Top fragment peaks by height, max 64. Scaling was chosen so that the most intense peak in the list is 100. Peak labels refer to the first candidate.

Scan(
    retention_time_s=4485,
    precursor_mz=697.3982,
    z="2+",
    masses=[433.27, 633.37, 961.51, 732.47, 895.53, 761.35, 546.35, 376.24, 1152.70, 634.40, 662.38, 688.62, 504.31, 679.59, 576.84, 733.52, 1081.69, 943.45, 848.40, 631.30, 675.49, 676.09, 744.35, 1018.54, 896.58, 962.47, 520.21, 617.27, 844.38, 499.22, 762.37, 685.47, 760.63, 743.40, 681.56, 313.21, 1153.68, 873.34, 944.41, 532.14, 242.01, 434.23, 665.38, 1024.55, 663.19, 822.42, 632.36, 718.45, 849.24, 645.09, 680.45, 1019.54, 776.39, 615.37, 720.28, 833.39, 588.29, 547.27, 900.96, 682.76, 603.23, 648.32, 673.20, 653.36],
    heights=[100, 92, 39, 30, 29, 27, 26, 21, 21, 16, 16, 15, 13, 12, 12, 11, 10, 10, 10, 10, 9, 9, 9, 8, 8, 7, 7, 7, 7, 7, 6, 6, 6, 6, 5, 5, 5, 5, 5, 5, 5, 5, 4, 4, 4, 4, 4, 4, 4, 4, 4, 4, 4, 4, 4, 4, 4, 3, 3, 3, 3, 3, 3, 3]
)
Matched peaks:
- 242.01: b2
- 313.21: b3
- 376.24: y1
- 433.27: y2
- 434.23: y2 isotope
- 499.22: b5
- 546.35: y3
- 547.27: y3 isotope
- 576.84: y9^2+
- 615.37: y4-H2O
- 633.37: y4
- 634.40: y4 isotope
- 662.38: b6
- 663.19: b6 isotope
- 688.62: precursor-H2O^2+
- 732.47: y5
- 733.52: y5 isotope
- 743.40: b7-H2O
- 744.35: b7-NH3
- 761.35: b7
- 762.37: b7 isotope
- 848.40: b8
- 849.24: b8 isotope
- 895.53: y6
- 896.58: y6 isotope
- 943.45: b9-H2O
- 961.51: b9
- 962.47: b9 isotope
- 1018.54: b10
- 1019.54: b10 isotope
- 1024.55: y7
- 1081.69: y8
- 1152.70: y9
- 1153.68: y9 isotope
Peptide matches:
1. LQAGEYVSLGK[TMT6plex] (99%)
Molecular formula: C60[13C]4H105N14[15N]O19; Theoretical neutral mass: 1392.7816 Da; Share of listed intensity explained: 78%; Backbone bonds with an ion: 9 of 10; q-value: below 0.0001; Observed mass: 1392.782 Da

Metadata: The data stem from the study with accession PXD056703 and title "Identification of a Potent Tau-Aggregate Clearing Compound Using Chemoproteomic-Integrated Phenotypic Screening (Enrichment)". Sample: Homo sapiens. The sample: strain: SH-SY5Y; material: cell lysate; extract: streptavidin enrichment of probe-labelled proteins. The protease used was trypsin. Tandem mass spectra were obtained on Orbitrap Fusion Lumos by means of CID fragmentation. The fragment scans are low resolution (about ±0.5 m/z).